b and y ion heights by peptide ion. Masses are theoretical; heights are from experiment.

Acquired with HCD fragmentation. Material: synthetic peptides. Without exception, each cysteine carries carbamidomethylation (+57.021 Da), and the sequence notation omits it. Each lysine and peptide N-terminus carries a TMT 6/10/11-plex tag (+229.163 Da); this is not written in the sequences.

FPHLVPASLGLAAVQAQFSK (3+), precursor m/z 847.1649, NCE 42
306.179|520 b3^2
362.721|480 b4^2
376.276|340 y1
377.239|390 b1
412.255|470 b5^2
460.781|50 b6^2
463.308|520 y2
474.291|60 b2
496.300|160 b7^2
539.816|140 b8^2
596.358|40 b9^2
610.376|440 y3
611.350|500 b3
624.869|620 b10^2
681.411|140 b11^2
716.929|60 b12^2
724.434|550 b4
738.435|210 y4
752.448|20 b13^2
809.472|270 y5
810.470|80 y14^2
823.503|1000 b5
937.530|140 y6
991.593|20 b7
1036.599|60 y7
1078.625|20 b8
1107.636|30 y8
1178.673|30 y9
1248.730|30 b10

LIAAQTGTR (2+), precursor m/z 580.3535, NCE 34
175.119|470 y1
276.167|30 y2
333.188|60 y3
343.254|1000 b1
434.236|60 y4
456.338|490 b2
527.375|400 b3
562.294|50 y5
598.413|410 b4
633.331|250 y6
704.369|590 y7
726.471|410 b5
817.453|860 y8
827.519|150 b6
884.540|140 b7
985.588|170 b8

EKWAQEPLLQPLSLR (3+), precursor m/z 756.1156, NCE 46
175.119|1000 y1
288.203|170 y2
293.190|20 y5^2
358.739|470 b2^2
359.213|600 b1
375.235|220 y3
451.779|630 b3^2
470.303|20 y8^2
487.297|820 b4^2
488.319|180 y4
551.326|830 b5^2
585.372|790 y5
615.848|780 b6^2
664.374|530 b7^2
713.430|180 y6
716.471|280 b2
720.916|190 b8^2
777.458|20 b9^2
826.515|260 y7
902.550|150 b3
939.599|100 y8
973.587|140 b4
1036.651|470 y9
1101.646|80 b5
1165.694|50 y10
1230.688|60 b6
1293.753|30 y11
1364.790|50 y12
1550.869|20 y13

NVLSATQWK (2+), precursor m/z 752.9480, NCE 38
344.213|1000 b1
376.276|510 y1
443.282|690 b2
556.366|400 b3
562.355|360 y2
643.398|240 b4
690.414|120 y3
714.435|140 b5
791.461|140 y4
815.482|100 b6
862.498|80 y5
943.541|90 b7
949.530|150 y6
1062.615|100 y7
1129.620|20 b8
1161.683|30 y8

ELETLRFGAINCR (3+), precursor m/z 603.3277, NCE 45
175.119|1000 y1
335.150|130 y2
359.213|560 b1
449.193|150 y3
472.297|440 b2
486.290|60 b6^2
553.798|50 y9^2
562.277|100 y4
588.335|150 b8^2
601.339|760 b3
623.853|160 b9^2
633.314|110 y5
680.395|70 b10^2
690.335|470 y6
702.387|450 b4
725.385|70 y12^2
737.417|70 b11^2
815.471|110 b5
817.432|90 b12^2
837.404|500 y7
1175.662|70 b8

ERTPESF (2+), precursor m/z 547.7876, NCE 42
166.086|1000 y1
253.118|659 y2
359.213|268 b1
421.732|463 b5^2
465.248|342 b6^2
479.214|268 y4
515.314|146 b2
580.261|73 y5
736.362|146 y6
842.457|98 b5

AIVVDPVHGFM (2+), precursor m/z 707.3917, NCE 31
150.058|20 y1
297.127|10 y2
301.207|80 b1
354.148|10 y3
414.291|140 b2
491.207|520 y4
513.360|180 b3
530.821|430 b8^2
559.332|630 b9^2
590.276|10 y5
612.428|150 b4
632.866|170 b10^2
687.328|250 y6
727.455|1000 b5
802.355|10 y7
824.508|100 b6
923.576|530 b7

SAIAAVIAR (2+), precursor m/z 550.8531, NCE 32
175.119|540 y1
246.156|40 y2
317.202|160 b1
359.240|30 y3
388.239|150 b2
458.309|30 y4
501.323|180 b3
529.346|80 y5
572.361|250 b4
600.383|200 y6
643.398|760 b5
713.467|180 y7
742.466|1000 b6
784.504|290 y8
855.550|400 b7
926.587|260 b8